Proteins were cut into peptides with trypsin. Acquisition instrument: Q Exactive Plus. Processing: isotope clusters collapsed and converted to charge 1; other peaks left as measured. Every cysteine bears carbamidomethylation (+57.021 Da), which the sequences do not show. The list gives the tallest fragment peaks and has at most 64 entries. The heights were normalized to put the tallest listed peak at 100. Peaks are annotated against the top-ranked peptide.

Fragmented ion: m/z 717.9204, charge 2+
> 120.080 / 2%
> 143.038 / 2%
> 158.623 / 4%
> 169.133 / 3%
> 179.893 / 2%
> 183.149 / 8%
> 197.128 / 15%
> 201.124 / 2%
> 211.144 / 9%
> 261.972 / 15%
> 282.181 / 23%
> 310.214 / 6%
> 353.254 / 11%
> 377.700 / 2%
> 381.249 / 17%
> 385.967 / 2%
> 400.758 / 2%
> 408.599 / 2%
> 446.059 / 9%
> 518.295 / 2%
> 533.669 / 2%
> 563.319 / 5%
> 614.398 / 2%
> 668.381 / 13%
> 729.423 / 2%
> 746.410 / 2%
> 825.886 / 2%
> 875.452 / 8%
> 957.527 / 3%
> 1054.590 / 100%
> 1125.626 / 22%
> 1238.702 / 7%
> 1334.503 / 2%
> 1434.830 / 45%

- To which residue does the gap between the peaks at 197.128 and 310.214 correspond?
  Here the gap is 113.086, a match for leucine or isoleucine (L/I) with its residue mass of 113.084.

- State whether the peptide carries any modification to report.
  Negative.

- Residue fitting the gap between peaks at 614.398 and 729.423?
  The residue mass of aspartate (D) is 115.027, which matches the gap of 115.025.

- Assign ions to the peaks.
  169.133 → a2+
183.149 → internal-PL-CO
197.128 → b2+
211.144 → internal-PL
282.181 → internal-PLA
310.214 → b3+
353.254 → a4+
381.249 → b4+
563.319 → y11++
614.398 → y6+
668.381 → y13++
729.423 → y7+
957.527 → y9+
1054.590 → y10+
1125.626 → y11+
1238.702 → y12+
1434.830 → prec+

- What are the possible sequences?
  VPLAPDIDAAIIAR (firm, 99%)

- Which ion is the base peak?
  m/z 1054.590 represents y10+, namely the last 10 residues (PDIDAAIIAR), charge 1+.

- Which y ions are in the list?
  y6, y7, y9, y10, y11, y12 and y13.

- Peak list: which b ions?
  b2, b3 and b4.

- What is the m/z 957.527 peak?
  It is y9+ at m/z 957.527: the last 9 residues (DIDAAIIAR), charge 1+.